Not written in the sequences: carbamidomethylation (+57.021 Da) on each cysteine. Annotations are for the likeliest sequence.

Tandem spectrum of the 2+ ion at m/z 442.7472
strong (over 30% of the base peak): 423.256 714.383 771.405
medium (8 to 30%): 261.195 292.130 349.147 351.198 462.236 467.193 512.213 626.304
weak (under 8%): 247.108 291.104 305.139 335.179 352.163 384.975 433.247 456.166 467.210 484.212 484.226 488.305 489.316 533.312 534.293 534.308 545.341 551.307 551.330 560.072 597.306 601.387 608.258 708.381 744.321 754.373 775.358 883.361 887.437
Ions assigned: {"423.256": "y_3 +YLK", "714.383": "y_5 +YQ", "771.405": "y_6 +G", "462.236": "b_4", "533.312": "y_4-H2O", "534.293": "y_4-NH3", "754.373": "y_6-NH3", "292.130": "internal YQ", "512.213": "internal GYQY"}
Best candidate: LGYQYLK (98%)
PTMs: none | Error: -0.6 ppm | Intensity explained: 52% | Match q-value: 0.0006

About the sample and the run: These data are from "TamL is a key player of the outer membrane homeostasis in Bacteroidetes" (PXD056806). The biological material was derived from Flavobacterium johnsoniae. Conditions of this sample: medium: CYE medium. Cleavage enzyme: trypsin. MS used: timsTOF Pro.